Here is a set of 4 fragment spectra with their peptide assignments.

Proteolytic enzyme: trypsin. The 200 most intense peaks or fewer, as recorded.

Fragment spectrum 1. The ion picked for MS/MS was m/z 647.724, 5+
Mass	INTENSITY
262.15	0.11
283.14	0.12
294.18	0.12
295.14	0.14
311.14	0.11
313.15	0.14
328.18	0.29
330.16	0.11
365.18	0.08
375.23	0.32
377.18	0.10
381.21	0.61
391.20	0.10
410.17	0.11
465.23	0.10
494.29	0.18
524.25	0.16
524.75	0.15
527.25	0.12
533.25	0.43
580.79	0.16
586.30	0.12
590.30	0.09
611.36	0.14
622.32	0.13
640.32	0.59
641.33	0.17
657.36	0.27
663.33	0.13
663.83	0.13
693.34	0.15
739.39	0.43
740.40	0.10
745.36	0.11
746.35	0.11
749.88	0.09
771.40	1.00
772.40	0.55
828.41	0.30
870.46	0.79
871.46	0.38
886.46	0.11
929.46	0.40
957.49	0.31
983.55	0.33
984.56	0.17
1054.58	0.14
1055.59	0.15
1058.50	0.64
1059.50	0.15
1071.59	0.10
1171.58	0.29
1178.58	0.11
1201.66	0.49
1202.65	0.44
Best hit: EHRQEAGLGSLFYFTLDVLETGC[Carbamidomethyl]HVLSR
Reliability: 0.90
Modifications: carbamidomethylation on C23
Elemental formula: C143H220N40O44S
Marked peaks: y2 (262.15), internal-FY (311.14), internal-LDV (328.18), internal-TLD (330.16), y3 (375.23), y10^3 (391.20), y8^2 (465.23), b10-18^2 (524.25), b10-18^2 M+1 (524.75), b10^2 (533.25), b11-18^2 (580.79), y10^2 (586.30), y5 (611.36), b12^2 (663.33), b12^2 M+1 (663.83), y12^2 (693.34), y13^2 (749.88), y6 (771.40), y6 M+1 (772.40), y7 (828.41), y8 (929.46), y9 (1058.50), y9 M+1 (1059.50), y10 (1171.58), b11 (1178.58)

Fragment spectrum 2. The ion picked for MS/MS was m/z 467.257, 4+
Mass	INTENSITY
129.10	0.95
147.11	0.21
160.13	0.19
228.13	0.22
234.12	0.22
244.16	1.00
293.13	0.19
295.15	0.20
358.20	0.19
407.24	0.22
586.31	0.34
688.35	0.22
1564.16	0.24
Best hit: KAGTDLLNFLSSFIDPK
Reliability: 0.90
Modifications: none
Elemental formula: C86H136N20O26
Marked peaks: y1-18 (129.10), y1 (147.11), y4-17^2 (228.13), y2 (244.16), b4 (358.20), b6 (586.31), y6-18 (688.35)

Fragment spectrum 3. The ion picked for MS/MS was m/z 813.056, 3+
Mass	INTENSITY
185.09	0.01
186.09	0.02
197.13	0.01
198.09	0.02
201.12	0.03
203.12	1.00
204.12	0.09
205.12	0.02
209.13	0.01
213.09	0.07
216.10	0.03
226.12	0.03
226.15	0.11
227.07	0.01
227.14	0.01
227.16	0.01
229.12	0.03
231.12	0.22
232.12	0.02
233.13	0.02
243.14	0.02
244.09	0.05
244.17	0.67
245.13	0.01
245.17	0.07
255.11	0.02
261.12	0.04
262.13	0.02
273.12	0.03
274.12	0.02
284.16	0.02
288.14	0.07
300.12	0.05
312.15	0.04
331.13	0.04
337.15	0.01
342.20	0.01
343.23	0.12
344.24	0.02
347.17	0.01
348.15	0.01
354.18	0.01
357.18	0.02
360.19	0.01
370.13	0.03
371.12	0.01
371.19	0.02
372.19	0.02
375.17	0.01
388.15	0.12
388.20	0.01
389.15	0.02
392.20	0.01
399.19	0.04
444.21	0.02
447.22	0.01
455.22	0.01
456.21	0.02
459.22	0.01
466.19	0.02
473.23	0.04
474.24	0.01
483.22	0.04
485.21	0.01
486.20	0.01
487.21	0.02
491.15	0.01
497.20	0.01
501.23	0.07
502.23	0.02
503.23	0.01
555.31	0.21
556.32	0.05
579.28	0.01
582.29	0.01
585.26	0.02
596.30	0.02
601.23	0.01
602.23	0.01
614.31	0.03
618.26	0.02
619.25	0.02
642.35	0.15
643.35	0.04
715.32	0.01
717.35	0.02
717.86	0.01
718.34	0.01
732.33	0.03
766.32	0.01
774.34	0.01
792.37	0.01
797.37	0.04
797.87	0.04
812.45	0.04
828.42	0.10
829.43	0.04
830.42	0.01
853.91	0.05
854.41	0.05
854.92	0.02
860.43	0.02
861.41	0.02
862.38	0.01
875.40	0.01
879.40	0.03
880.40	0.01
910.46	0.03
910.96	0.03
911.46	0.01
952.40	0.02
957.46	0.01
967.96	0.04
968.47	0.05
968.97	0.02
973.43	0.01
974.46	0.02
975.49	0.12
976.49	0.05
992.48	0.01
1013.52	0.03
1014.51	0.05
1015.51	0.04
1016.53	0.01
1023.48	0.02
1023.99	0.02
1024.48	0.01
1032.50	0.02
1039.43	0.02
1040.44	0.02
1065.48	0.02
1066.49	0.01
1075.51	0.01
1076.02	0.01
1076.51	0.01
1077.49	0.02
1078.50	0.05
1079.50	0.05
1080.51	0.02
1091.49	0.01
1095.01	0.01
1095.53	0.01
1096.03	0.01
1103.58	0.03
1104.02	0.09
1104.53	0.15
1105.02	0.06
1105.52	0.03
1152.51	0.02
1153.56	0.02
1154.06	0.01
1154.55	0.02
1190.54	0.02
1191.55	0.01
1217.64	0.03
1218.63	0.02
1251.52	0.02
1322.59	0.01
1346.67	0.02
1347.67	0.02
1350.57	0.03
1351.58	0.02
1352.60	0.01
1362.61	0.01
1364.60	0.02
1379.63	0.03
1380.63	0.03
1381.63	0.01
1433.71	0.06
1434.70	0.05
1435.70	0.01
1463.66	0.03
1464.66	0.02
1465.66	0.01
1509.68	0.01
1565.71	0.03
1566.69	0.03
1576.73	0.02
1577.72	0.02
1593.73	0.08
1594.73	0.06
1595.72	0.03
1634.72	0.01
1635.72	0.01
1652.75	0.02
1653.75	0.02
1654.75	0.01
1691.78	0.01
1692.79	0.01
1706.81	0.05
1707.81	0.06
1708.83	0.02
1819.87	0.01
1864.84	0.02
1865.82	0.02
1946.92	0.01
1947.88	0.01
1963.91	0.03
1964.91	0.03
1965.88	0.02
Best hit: MVGSQDILC[Carbamidomethyl]SENKFWSPDVPK
Reliability: 0.99
Modifications: carbamidomethylation on C9
Elemental formula: C107H165N27O34S2
Marked peaks: internal-SP (185.09), internal-VP (197.13), internal-SQ-18 (198.09), internal-DI-28 (201.12), a2 (203.12), a2 M+1 (204.12), internal-PD (213.09), internal-SQ (216.10), y2-18 (226.15), y2-17 (227.14), y2-18 M+1 (227.16), internal-DI (229.12), b2 (231.12), b2 M+1 (232.12), internal-NK (243.14), internal-QD (244.09), y2 (244.17), y2 M+1 (245.17), internal-GSQ-18 (255.11), internal-GSQ (273.12), internal-LC[Carbamidomethyl] (274.12), b3 (288.14), internal-SPD (300.12), internal-PDV (312.15), internal-SQD (331.13), internal-DIL (342.20), y3 (343.23), y3 M+1 (344.24), a4 (347.17), internal-QDI (357.18), b4 (375.17), internal-GSQD (388.15), internal-GSQD M+1 (389.15), internal-SPDV (399.19), internal-SQDI (444.21), internal-SENK (459.22), b5-18 (485.21), b5-17 (486.20), internal-C[Carbamidomethyl]SEN (491.15), internal-DILC[Carbamidomethyl] (502.23), b5 (503.23), y5 (555.31), y5 M+1 (556.32), b6-17 (601.23), b6 (618.26), y6 (642.35), y6 M+1 (643.35), y12^2 (717.35), y13^2 (797.37), y13^2 M+1 (797.87), y7 (828.42), y7 M+1 (829.43), y14^2 (853.91), y14^2 M+1 (854.41), y14^2 M+2 (854.92), y15^2 (910.46), y15^2 M+1 (910.96), y15^2 M+2 (911.46), y16^2 (967.96), y16^2 M+1 (968.47), y16^2 M+2 (968.97), y8 (975.49), y8 M+1 (976.49), y17-17^2 (1023.48), y17-17^2 M+1 (1023.99), y17-17^2 M+2 (1024.48), y18^2 (1075.51), y18^2 M+1 (1076.02), b10 (1091.49), y19-18^2 (1095.01), y9 (1103.58), y19^2 (1104.02), y19^2 M+1 (1104.53), y19^2 M+2 (1105.02), y19^2 M+3 (1105.52), y20^2 (1153.56), y20^2 M+1 (1154.06), y11 (1346.67), y11 M+1 (1347.67), y12 (1433.71), y12 M+1 (1434.70), y12 M+2 (1435.70), y13 (1593.73), y13 M+1 (1594.73), y13 M+2 (1595.72), y14 (1706.81), y14 M+1 (1707.81), y14 M+2 (1708.83), b16-18 (1864.84), b16-17 (1865.82)

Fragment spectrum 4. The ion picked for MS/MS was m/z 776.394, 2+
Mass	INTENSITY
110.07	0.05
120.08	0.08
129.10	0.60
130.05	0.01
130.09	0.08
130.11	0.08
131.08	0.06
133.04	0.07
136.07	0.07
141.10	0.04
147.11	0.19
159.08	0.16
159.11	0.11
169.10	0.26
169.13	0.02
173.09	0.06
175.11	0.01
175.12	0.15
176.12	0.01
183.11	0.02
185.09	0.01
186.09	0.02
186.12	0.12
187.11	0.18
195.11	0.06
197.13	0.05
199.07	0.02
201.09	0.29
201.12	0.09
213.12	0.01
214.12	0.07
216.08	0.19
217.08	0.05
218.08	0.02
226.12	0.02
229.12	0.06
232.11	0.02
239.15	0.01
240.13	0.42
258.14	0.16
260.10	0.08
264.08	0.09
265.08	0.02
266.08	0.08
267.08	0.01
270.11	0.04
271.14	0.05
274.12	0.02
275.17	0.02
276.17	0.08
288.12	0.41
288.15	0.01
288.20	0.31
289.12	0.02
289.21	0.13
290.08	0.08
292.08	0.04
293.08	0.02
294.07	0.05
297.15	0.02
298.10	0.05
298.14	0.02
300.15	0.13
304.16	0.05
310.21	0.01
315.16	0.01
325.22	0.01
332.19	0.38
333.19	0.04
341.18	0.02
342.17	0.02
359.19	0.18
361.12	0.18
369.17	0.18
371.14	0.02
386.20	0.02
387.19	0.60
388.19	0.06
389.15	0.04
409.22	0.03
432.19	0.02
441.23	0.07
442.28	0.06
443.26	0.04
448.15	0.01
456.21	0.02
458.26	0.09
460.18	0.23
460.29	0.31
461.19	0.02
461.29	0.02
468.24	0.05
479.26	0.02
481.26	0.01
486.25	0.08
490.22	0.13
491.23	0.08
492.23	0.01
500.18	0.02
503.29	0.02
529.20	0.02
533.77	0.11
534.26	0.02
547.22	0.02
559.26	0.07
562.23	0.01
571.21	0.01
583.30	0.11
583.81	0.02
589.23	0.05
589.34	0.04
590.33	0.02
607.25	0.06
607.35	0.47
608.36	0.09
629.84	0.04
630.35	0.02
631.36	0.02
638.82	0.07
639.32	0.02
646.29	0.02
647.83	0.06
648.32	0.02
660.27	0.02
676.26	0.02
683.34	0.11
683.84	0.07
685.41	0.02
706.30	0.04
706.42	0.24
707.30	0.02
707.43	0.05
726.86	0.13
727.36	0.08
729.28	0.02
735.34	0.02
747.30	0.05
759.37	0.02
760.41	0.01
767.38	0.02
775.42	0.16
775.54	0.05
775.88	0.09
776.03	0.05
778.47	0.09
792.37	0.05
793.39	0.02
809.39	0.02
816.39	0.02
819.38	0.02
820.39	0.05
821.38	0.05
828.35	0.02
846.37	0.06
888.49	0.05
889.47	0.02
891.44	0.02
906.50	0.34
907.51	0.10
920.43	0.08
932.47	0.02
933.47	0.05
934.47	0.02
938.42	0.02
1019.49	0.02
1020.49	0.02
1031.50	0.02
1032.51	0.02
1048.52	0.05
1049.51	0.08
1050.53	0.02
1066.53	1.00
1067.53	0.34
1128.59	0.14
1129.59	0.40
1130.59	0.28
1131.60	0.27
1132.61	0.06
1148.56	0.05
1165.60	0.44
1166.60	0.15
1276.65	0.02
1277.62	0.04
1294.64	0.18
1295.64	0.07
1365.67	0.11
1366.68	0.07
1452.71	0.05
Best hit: VSAEVC[Carbamidomethyl]EAVFKGQK
Reliability: 0.99
Modifications: carbamidomethylation on C6
Elemental formula: C67H110N18O22S
Marked peaks: imm F (120.08), y1-18 (129.10), y1-17 (130.09), y1-18 M+1 (130.11), internal-SA-28 (131.08), imm C(cam) (133.04), y1 (147.11), internal-SA (159.08), a2 (159.11), b2-18 (169.10), internal-AE-28 (173.09), internal-GQ (186.09), internal-KG (186.12), b2 (187.11), internal-AE (201.09), internal-EV-28 (201.12), internal-EV (229.12), internal-VC[Carbamidomethyl]-28 (232.11), b3-18 (240.13), b3 (258.14), internal-VC[Carbamidomethyl] (260.10), internal-SAE-18 (270.11), y2 (275.17), internal-FK (276.17), internal-SAE (288.12), internal-SAE M+1 (289.12), internal-C[Carbamidomethyl]E (290.08), internal-AEV (300.15), y3-17 (315.16), y3 (332.19), internal-FKG (333.19), a4 (359.19), internal-C[Carbamidomethyl]EA (361.12), b4-18 (369.17), internal-EVC[Carbamidomethyl]-18 (371.14), b4 (387.19), b4 M+1 (388.19), internal-EVC[Carbamidomethyl] (389.15), y4-18 (442.28), y4-17 (443.26), a5 (458.26), internal-AEVC[Carbamidomethyl] (460.18), y4 (460.29), internal-AEVC[Carbamidomethyl] M+1 (461.19), y4 M+1 (461.29), b5-18 (468.24), b5 (486.25), y9^2 (533.77), y10^2 (583.30), y10^2 M+1 (583.81), y5-17 (590.33), y5 (607.35), y5 M+1 (608.36), y11-18^2 (638.82), y11-18^2 M+1 (639.32), b6 (646.29), y11^2 (647.83), y11^2 M+1 (648.32), y12^2 (683.34), y12^2 M+1 (683.84), y6 (706.42), y6 M+1 (707.43), y13^2 (726.86), y13^2 M+1 (727.36), b8-18 (828.35), b8 (846.37), y8-18 (888.49), y8-17 (889.47), y8 (906.50), y8 M+1 (907.51), y9-18 (1048.52), y9-17 (1049.51), y9 (1066.53), y9 M+1 (1067.53), y10-17 (1148.56), y10 (1165.60), y10 M+1 (1166.60), b12 (1277.62), y11 (1294.64), y11 M+1 (1295.64), y12 (1365.67), y12 M+1 (1366.68), y13 (1452.71)